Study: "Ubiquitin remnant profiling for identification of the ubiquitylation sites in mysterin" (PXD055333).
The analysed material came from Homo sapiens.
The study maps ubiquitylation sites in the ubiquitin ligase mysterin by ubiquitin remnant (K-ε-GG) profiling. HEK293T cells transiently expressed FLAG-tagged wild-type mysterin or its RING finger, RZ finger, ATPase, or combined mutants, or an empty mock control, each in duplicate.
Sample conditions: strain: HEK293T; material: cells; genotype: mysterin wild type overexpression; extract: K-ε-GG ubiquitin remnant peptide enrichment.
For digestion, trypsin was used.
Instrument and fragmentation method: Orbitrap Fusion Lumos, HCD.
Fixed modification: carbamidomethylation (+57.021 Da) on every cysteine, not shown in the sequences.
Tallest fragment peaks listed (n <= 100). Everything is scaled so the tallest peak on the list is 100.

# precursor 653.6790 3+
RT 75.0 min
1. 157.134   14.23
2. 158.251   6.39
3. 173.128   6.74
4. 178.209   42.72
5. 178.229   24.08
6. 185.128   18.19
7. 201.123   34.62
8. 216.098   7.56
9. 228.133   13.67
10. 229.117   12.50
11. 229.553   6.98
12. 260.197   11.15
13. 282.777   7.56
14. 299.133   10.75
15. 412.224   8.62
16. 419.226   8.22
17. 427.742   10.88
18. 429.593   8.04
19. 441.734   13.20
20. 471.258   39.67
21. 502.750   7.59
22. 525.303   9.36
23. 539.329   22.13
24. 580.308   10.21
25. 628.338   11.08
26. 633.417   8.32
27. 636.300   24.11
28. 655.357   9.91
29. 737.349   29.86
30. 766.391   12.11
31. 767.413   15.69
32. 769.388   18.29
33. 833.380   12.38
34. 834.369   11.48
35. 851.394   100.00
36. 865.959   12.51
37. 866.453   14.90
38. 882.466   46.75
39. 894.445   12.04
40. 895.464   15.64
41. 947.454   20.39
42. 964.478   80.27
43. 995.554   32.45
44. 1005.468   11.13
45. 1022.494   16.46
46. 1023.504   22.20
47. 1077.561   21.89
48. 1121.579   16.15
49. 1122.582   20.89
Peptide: DLK(gg)PSNLLLNTTCDLK
Confidence: 50%
Other candidates: DLK(gg)PSNLLINTTCDLK (confidence 50%)
Mass alone cannot separate the I and L versions.
Precursor neutral mass: 1958.015 Da
Ion assignments (first sequence):
ion	m/z
y2+	260.20
y5+	636.30
y6+	737.35
y7+	851.39
y8+	964.48
y9+	1077.56
y14++	865.96
b2+	229.12
b3+	471.26
b6+	769.39
b7+	882.47
b7++	441.73
b8+	995.55
y7-H2O+	833.38
y7-NH3+	834.37
y8-NH3+	947.45
a2+	201.12
internal NT	216.10
internal NL	228.13
internal PSN	299.13
internal PSNLL	525.30